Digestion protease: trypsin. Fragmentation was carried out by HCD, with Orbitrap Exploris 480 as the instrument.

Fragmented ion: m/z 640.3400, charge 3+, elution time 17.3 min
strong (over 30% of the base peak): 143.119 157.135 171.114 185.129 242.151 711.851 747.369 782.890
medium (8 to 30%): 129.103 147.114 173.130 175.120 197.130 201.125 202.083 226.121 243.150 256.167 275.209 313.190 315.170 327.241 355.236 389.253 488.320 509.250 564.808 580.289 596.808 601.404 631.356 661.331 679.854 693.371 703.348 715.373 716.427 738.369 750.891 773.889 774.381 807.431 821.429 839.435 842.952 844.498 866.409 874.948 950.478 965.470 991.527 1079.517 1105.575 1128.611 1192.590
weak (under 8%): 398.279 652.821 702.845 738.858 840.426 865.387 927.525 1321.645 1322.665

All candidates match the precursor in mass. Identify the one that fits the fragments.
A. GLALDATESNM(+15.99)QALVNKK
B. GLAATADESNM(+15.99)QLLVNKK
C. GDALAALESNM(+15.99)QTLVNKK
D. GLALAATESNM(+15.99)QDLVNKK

GLALAATESNM(+15.99)QDLVNKK (D).

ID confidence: very strong
Fragment matches: 129.10 y1-H2O, 143.12 a2, 147.11 y1, 157.14 internal LA-CO, 171.11 b2, 185.13 internal LA, 202.08 internal SN, 242.15 b3, 256.17 internal ALA, 275.21 y2, 327.24 a4, 355.24 b4, 389.25 y3, 488.32 y4, 564.81 y10-CH4SO++, 596.81 y10++, 601.40 y5, 652.82 y11-NH3++, 661.33 y11++, 679.85 y12-CH4SO++, 702.85 y12-H2O++, 703.35 y12-NH3++, 711.85 y12++, 715.37 y13-CH4SO++, 716.43 y6, 738.37 y13-H2O++, 738.86 y13-NH3++, 747.37 y13++, 750.89 y14-CH4SO++, 773.89 y14-H2O++, 774.38 y14-NH3++, 782.89 y14++, 807.43 y15-CH4SO++, 839.44 y15++, 842.95 y16-CH4SO++, 844.50 y7, 874.95 y16++, 927.53 y8-CH4SO, 991.53 y8, 1105.58 y9, 1128.61 y10-CH4SO, 1192.59 y10, 1321.65 y11